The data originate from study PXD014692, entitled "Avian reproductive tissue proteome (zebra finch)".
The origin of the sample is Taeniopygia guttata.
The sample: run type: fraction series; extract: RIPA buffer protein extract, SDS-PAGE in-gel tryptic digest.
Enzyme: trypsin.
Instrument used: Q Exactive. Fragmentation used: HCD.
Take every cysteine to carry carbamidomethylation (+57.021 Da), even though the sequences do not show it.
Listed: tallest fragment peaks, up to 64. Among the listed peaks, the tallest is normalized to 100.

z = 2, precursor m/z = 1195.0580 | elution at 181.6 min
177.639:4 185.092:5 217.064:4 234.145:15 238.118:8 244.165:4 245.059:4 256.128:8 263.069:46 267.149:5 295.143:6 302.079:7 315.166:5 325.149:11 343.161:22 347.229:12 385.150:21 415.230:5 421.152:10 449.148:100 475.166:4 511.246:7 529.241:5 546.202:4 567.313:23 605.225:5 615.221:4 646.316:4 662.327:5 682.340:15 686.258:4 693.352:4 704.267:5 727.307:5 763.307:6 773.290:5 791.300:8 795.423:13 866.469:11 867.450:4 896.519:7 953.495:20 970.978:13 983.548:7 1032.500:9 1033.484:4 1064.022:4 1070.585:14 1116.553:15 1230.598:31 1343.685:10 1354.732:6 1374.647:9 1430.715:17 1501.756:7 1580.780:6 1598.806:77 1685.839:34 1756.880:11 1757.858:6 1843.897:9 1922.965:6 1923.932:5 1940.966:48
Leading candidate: M(ox)DWPSASPASINYSALDGYLSK, 99%
Mods: oxidation on M1
Formula: C106H157N25O36S
Precursor error: +3.0 ppm
Share of listed intensity explained: 81%
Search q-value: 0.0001
Protein: YKT6 v-SNARE homolog (YKT6, A0A674GI50)
Position in protein: 108-129
Taxon: Taeniopygia guttata
Measured neutral mass: 2388.101 Da
Annotated peaks: b3 (449.148), y15 (1598.806), y19 (1940.966), b2 (263.069), y16 (1685.839), y11 (1230.598), y5 (567.313), internal PSAS (343.161), b3-CH4SO (385.150), y9 (953.495), y13 (1430.715), y2 (234.145), y10 (1116.553), y6 (682.340), y7 (795.423), y19 2+ (970.978), y3 (347.229), y8 (866.469), y17 (1756.880), a3 (421.152), y12 (1343.685), y18 (1843.897), b7 (791.300), internal PSA-H2O (238.118), internal PSA (256.128), y14 (1501.756), a7 (763.307), b6 (704.267), b7-CH4SO (727.307), internal SIN (315.166), y19-NH3 (1923.932), b7-H2O (773.290), internal PS (185.092), b2-H2O (245.059), b4 (546.202), y20 2+ (1064.022), b6-H2O (686.258), internal PASINY (646.316), b5-H2O (615.221)